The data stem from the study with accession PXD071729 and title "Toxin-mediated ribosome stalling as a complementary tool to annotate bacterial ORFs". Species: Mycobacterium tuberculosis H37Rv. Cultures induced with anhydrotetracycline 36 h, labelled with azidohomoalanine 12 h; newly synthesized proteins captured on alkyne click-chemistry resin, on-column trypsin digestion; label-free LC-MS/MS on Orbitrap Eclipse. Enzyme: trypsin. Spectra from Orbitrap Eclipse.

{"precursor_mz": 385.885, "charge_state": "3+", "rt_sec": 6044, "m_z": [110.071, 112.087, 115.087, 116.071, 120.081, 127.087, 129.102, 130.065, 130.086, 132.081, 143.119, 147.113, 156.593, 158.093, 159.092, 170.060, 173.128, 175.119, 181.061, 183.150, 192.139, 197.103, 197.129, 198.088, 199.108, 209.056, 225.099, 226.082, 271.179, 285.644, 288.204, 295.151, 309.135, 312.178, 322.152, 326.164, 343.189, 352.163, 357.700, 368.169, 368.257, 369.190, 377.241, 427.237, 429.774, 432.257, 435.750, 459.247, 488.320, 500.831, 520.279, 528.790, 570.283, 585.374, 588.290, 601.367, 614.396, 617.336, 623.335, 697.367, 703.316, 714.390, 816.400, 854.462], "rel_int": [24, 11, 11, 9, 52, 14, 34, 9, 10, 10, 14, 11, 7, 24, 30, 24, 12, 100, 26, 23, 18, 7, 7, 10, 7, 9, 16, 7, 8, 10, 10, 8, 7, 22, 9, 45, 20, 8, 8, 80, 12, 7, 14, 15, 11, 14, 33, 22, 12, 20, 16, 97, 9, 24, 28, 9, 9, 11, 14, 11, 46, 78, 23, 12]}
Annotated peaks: {"y1 +R": 175.119, "y4 +GTV": 432.257, "y6 +GQ": 617.336, "y7 +P": 714.390, "y7++": 357.700, "y8++ +R": 435.750, "y9++ +W": 528.790, "y1-NH3": 158.093, "y7-NH3": 697.367, "y8-NH3++": 427.237, "y9-NH3++": 520.279, "Imm-R-NH3": 112.087, "Imm-W": 159.092}
Matches:
- VWRPGQGTVR [99%]
Modifications: none | Elemental formula: C51H82N18O13 | Bond coverage: 6 of 9 | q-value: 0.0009 | Source protein: Carboxylesterase/phospholipase LipF (lipF, O06350) | Measured neutral mass: 1154.633 Da